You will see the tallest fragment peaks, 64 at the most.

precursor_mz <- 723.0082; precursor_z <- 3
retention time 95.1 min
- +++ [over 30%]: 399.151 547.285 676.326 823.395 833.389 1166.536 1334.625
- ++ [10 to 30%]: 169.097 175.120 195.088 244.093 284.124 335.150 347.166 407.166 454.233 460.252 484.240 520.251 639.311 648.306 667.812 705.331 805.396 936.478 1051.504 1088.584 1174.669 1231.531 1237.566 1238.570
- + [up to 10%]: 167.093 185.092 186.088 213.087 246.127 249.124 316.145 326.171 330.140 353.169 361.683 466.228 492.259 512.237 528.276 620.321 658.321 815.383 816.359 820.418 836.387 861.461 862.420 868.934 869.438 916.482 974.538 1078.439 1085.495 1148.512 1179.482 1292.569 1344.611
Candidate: GHPDLQGQPADDIFESIGDR
P(correct): 99%
Mods: none; Precursor error: +2.3 ppm; Bond coverage: 16 of 19; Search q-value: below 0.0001; Protein's organism: Mus musculus; Precursor neutral mass: 2166.003 Da
Fragment annotation: 167.093 [a2]; 169.097 [int. PA]; 175.120 [y1]; 185.092 [int. PD-CO]; 186.088 [int. QG]; 195.088 [b2]; 213.087 [int. PD]; 284.124 [int. PAD]; 316.145 [b6-NH3++]; 326.171 [int. PDL]; 330.140 [y3-NH3]; 347.166 [y3]; 353.169 [b7++]; 399.151 [int. PADD]; 407.166 [b4]; 460.252 [y4]; 492.259 [a5]; 512.237 [int. PADDI]; 520.251 [b5]; 547.285 [y5]; 639.311 [int. PDLQGQ]; 648.306 [b6]; 658.321 [y6-H2O]; 667.812 [y12++]; 676.326 [y6]; 705.331 [b7]; 805.396 [a8]; 815.383 [b8-H2O]; 816.359 [b8-NH3]; 823.395 [y7]; 833.389 [b8]; 936.478 [y8]; 1051.504 [y9]; 1148.512 [y10-H2O]; 1166.536 [y10]; 1231.531 [b12]; 1237.566 [y11]; 1238.570 [y11 iso1]; 1334.625 [y12]; 1344.611 [b13]

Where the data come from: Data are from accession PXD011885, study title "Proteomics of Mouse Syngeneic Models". The sample was prepared from Mus musculus. Experimental condition: strain: LLCsr; tumor type: lung cancer; extract: membrane-enriched fraction. The peptides result from digestion with trypsin. Instrument = Q Exactive; fragmentation = HCD.